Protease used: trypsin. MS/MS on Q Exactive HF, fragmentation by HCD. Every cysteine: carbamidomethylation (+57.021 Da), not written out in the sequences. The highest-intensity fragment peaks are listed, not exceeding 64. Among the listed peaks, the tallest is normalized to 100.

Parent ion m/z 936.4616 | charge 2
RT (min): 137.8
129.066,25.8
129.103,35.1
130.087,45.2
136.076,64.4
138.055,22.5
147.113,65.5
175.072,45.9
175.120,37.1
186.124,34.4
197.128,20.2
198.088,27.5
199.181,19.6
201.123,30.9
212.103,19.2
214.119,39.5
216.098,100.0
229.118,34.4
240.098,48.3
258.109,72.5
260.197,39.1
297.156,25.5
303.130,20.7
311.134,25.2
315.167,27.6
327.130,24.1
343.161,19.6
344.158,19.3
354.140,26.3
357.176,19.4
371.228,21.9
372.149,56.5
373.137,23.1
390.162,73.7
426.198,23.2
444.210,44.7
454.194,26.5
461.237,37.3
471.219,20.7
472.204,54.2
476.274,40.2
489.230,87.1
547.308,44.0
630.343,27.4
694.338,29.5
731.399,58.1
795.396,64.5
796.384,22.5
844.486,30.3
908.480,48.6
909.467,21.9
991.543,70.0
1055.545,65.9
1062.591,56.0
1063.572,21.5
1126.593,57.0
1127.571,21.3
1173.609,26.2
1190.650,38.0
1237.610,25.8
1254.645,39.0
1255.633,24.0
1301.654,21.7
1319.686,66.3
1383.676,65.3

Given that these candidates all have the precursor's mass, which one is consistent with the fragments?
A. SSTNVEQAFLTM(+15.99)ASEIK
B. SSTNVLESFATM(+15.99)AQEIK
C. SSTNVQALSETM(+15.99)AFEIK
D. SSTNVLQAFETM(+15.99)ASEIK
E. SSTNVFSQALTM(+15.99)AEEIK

Choose A, SSTNVEQAFLTM(+15.99)ASEIK. The matched b and y ions number 14 for A, 6 for B, 7 for C, 10 for D and 6 for E.

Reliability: 99%
Explained peaks:
y1 147.113
y2 260.197
y4 476.274
y5 547.308
y6 694.338
y7 795.396
y8 908.480
y9 1055.545
y10 1126.593
y11 1254.645
y12 1383.676
b2 175.072
b4 390.162
b5 489.230
y1-H2O 129.103
y1-NH3 130.087
y3-H2O 371.228
y6-CH4SO 630.343
y7-CH4SO 731.399
y9-CH4SO 991.543
y10-CH4SO 1062.591
y11-CH4SO 1190.650
y11-NH3 1237.610
y12-CH4SO 1319.686
b3-H2O 258.109
b4-H2O 372.149
b4-NH3 373.137
b5-H2O 471.219
b5-NH3 472.204
a5 461.237
int. NV-CO 186.124
int. TN-H2O 198.088
int. VE-CO 201.123
int. NV 214.119
int. TN 216.098
int. VE 229.118
int. TNV-H2O 297.156
int. STN 303.130
int. TNV 315.167
int. NVE 343.161
int. VEQ 357.176
int. TNVE 444.210